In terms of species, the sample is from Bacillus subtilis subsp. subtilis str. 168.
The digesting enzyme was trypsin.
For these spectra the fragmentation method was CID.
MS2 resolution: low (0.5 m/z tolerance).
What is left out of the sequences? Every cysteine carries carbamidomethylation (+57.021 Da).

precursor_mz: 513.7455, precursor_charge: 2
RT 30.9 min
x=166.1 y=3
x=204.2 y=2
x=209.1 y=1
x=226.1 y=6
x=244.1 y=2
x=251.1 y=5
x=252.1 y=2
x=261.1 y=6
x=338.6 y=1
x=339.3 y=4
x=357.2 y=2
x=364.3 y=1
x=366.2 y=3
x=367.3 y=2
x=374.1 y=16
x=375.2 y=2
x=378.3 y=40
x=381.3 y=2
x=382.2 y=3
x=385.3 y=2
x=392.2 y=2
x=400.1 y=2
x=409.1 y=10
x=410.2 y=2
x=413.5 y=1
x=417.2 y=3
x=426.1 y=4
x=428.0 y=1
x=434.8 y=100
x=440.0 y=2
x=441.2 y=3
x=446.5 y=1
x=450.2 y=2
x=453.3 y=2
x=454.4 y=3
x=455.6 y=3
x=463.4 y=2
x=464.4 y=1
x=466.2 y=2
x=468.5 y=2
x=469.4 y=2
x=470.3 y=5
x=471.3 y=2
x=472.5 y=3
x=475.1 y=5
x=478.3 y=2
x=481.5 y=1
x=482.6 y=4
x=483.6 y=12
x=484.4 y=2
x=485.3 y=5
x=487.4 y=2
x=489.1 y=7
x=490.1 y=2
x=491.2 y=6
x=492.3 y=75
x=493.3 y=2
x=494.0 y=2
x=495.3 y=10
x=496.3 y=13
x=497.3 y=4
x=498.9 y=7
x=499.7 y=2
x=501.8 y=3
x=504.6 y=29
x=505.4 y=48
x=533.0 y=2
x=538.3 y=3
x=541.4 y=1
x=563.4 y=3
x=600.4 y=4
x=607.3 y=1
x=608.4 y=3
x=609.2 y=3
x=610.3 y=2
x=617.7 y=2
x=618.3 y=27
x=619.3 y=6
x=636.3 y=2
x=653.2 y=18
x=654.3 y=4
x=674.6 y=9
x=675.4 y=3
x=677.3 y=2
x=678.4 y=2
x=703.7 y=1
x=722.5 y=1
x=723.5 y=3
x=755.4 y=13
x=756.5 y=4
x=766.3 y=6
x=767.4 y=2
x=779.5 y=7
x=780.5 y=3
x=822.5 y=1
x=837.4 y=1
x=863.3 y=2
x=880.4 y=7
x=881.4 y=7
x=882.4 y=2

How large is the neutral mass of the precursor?
1025.476 Da. Working: subtract the proton mass 1.00728 from the m/z, then multiply by 2.

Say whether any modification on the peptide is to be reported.
Yes, namely carbamylation on the N-terminus.

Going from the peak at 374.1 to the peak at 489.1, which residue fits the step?
Between the peaks lies a gap of 115.0, matching aspartate (D), for which the residue mass is 115.0.

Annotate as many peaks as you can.
261.1 y2; 374.1 y3; 375.2 y3+i; 378.3 y6^2; 409.1 b3; 410.2 b3+i; 434.8 y7^2; 489.1 y4; 490.1 y4+i; 504.6 p-H2O^2; 538.3 b4; 618.3 y5; 619.3 y5+i; 653.2 b5; 654.3 b5+i; 755.4 y6; 756.5 y6+i; 766.3 b6; 767.4 b6+i; 863.3 b7-NH3; 880.4 b7

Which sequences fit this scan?
(carb)-DIHEDINK (strong)

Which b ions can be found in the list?
b3, b4, b5, b6 and b7.

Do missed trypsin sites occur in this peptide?
Zero.